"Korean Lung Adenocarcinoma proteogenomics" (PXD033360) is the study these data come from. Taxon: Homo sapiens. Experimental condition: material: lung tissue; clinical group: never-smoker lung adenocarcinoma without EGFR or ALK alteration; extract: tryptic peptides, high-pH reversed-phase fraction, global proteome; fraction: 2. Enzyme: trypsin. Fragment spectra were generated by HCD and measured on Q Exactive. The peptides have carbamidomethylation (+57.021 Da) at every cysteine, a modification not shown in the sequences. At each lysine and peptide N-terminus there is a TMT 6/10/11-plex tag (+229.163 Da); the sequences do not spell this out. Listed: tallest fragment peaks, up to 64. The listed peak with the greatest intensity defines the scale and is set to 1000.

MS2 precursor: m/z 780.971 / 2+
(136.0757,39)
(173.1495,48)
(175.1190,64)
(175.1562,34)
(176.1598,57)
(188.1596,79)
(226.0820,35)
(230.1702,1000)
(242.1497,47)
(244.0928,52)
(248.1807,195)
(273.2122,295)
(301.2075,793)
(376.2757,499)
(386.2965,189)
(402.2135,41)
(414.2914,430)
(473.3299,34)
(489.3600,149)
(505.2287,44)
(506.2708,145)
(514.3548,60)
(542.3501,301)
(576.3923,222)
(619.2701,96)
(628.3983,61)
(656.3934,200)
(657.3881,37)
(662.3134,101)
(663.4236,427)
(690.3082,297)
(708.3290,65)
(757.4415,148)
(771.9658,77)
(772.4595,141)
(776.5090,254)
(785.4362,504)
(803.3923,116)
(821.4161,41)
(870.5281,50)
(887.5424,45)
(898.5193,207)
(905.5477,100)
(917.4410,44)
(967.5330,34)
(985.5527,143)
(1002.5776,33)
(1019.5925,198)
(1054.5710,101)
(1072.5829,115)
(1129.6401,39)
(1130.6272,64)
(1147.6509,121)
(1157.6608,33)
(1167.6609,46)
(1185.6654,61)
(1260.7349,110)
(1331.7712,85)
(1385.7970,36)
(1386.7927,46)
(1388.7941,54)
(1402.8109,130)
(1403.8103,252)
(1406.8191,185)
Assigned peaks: y1 at 376.2757, y2 at 489.3600, y3 at 576.3923, y4 at 663.4236, y5 at 776.5090, y6 at 905.5477, y7 at 1019.5925, y8 at 1147.6509, y9 at 1260.7349, b1 at 301.2075, b2 at 414.2914, b3 at 542.3501, b4 at 656.3934, b5 at 785.4362, b6 at 898.5193, b7 at 985.5527, b8 at 1072.5829, b9 at 1185.6654, y6-H2O at 887.5424, y8-H2O at 1129.6401, y8-NH3 at 1130.6272, b7-H2O at 967.5330, b8-H2O at 1054.5710, b9-H2O at 1167.6609, a1 at 273.2122, a2 at 386.2965, a3 at 514.3548, a4 at 628.3983, a5 at 757.4415, a6 at 870.5281, precursor-H2O^2 at 771.9658, precursor-NH3^2 at 772.4595, internal NE-H2O at 226.0820, internal IQ at 242.1497, internal NE at 244.0928, cleaved tag at 230.1702
Match: AIQNEISSLK
Assignment confidence: 99%
Modified residues: only the fixed ones | Elemental formula: C63[13C]8H123N15[15N]2O21 | Bonds covered: 9 of 9 | Taxon: Homo sapiens | Measured neutral mass: 1559.927 Da